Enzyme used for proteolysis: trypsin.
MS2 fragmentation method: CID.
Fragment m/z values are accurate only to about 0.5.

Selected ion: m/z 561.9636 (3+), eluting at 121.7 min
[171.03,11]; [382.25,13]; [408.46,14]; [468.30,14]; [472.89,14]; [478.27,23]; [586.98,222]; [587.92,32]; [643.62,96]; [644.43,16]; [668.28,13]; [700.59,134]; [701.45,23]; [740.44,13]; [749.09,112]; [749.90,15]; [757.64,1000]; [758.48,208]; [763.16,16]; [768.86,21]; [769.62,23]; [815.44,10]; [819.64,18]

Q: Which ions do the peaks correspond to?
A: 757.64 y13++, 586.98 y10++, 700.59 y12++, 749.09 y13-NH3++, 643.62 y11++, 769.62 b14++, 468.30 y4, 740.44 b7, 815.44 y7

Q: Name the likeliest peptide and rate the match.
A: GLNNLVEEFEAHAIK
Certainty: almost certain, 99%

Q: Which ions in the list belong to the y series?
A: y4, y7, y10, y11, y12 and y13.

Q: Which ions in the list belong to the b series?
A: b7 and b14.

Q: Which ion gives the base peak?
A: m/z 757.64 is labelled y13++, which refers to the last 13 residues (NNLVEEFEAHAIK), charge 2+.

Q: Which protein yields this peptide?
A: Transcriptional regulator (dctD, Q6MJ90, Bdellovibrio bacteriovorus), residues 401 to 415.